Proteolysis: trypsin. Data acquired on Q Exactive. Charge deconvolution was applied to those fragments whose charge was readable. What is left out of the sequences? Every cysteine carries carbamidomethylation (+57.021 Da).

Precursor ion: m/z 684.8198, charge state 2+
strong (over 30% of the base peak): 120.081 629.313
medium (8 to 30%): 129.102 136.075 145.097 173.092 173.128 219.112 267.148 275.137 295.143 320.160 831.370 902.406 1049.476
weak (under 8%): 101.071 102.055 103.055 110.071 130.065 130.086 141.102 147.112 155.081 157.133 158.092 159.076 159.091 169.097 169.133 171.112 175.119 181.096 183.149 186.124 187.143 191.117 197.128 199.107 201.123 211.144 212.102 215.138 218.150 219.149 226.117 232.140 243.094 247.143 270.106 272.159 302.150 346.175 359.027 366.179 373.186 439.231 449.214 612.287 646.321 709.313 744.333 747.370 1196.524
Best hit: TAFFASDPNWGR - 99%
Chemical formula: C63H85N17O18 | Share of listed intensity explained: 74% | Cleavages seen: 8 of 11 | Measured neutral mass: 1367.625 Da | Residues whose order the peaks leave open: T1-A2, P8-W10
Fragment assignments:
m/z 120.081: immonium F
m/z 145.097: a_2+
m/z 155.081: b_2-H2O+
m/z 158.092: y_1-NH3+
m/z 159.076: int AS
m/z 159.091: immonium W
m/z 173.092: b_2+
m/z 175.119: y_1+
m/z 191.117: int AF-CO
m/z 212.102: int PN
m/z 219.112: int AF
m/z 232.140: y_2+
m/z 267.148: int FF-CO
m/z 295.143: int FF
m/z 302.150: b_3-H2O+
m/z 320.160: b_3+
m/z 366.179: int AFF
m/z 449.214: b_4-H2O+
m/z 612.287: y_5-NH3+
m/z 629.313: y_5+
m/z 744.333: y_6+
m/z 831.370: y_7+
m/z 902.406: y_8+
m/z 1049.476: y_9+